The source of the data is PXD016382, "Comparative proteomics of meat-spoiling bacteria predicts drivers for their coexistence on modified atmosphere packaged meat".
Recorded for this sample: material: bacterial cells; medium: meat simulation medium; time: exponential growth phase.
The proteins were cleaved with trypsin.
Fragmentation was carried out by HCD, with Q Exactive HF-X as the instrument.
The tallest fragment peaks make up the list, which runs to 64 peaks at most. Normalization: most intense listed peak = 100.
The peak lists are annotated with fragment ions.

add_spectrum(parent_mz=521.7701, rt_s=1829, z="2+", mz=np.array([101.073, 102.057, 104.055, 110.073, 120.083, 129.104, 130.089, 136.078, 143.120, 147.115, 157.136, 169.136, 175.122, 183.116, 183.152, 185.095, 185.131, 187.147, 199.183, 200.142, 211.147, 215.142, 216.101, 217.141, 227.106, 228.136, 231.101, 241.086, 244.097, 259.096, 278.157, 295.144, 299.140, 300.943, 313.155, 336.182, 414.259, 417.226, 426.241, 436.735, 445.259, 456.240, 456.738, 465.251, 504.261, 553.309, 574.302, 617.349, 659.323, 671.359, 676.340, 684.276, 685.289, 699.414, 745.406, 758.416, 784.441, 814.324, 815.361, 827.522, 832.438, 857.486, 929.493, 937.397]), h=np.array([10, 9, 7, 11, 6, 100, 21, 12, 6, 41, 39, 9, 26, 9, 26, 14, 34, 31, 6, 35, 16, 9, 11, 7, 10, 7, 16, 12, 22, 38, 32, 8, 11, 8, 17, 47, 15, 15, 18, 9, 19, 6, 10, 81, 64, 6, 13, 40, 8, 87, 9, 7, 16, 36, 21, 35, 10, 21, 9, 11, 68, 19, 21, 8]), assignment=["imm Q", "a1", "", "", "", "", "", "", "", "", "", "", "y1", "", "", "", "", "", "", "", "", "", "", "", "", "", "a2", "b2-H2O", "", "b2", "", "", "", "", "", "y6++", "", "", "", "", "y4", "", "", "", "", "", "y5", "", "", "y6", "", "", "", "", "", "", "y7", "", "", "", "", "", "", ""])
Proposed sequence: EELPEAAQR
Certainty: 0.99
Other candidates: none in contention
Mods: none
Molecular formula: C43H71N13O17
Calculated monoisotopic mass: 1041.5091 Da
Intensity explained: 20%
Bonds covered: 5 of 8
Organism: Brochothrix thermosphacta
Neutral mass: 1041.526 Da
Peptide ends: one end was not made by the enzyme